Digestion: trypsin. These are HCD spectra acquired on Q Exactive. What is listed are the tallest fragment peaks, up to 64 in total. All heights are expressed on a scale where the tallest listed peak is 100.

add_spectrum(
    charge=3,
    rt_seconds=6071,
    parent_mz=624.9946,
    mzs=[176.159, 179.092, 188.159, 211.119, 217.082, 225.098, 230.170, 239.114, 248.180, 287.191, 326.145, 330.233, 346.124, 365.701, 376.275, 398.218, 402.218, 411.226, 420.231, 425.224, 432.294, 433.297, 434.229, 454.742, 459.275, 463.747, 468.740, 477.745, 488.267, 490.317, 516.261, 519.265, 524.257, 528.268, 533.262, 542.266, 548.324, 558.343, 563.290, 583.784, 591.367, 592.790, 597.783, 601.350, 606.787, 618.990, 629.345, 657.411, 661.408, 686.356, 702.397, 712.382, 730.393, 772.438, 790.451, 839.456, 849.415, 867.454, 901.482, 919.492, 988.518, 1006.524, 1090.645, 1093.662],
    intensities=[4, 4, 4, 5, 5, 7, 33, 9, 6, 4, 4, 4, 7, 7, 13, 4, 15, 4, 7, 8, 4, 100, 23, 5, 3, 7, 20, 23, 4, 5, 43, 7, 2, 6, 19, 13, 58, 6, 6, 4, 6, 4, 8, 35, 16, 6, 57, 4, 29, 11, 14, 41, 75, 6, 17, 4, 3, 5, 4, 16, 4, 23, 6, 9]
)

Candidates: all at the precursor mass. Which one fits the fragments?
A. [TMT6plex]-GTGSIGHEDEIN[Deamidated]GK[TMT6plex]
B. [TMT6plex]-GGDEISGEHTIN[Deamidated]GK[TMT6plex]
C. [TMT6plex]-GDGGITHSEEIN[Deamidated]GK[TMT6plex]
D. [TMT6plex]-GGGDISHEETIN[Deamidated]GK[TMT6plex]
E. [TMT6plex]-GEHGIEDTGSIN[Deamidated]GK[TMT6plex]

C, [TMT6plex]-GDGGITHSEEIN[Deamidated]GK[TMT6plex]. b and y ions with a match: 11 for A, 6 for B, 17 for C, 8 for D and 6 for E.

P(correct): 99%
Annotation: 376.275: y1, 433.297: y2, 548.324: y3, 661.408: y4, 790.451: y5, 919.492: y6, 1006.524: y7, 287.191: b1, 402.218: b2, 516.261: b4, 629.345: b5, 730.393: b6, 867.454: b7, 434.229: b7^2+, 477.745: b8^2+, 542.266: b9^2+, 606.787: b10^2+, 772.438: y5-H2O, 901.482: y6-H2O, 988.518: y7-H2O, 563.290: y8-H2O^2+, 712.382: b6-H2O, 425.224: b7-H2O^2+, 468.740: b8-H2O^2+, 533.262: b9-H2O^2+, 597.783: b10-H2O^2+, 488.267: a4, 601.350: a5, 702.397: a6, 839.456: a7, 618.990: precursor-H2O^3+, 211.119: int. TH-CO, 217.082: int. SE, 225.098: int. HS, 239.114: int. TH, 326.145: int. THS, 346.124: int. SEE, 230.170: whole tag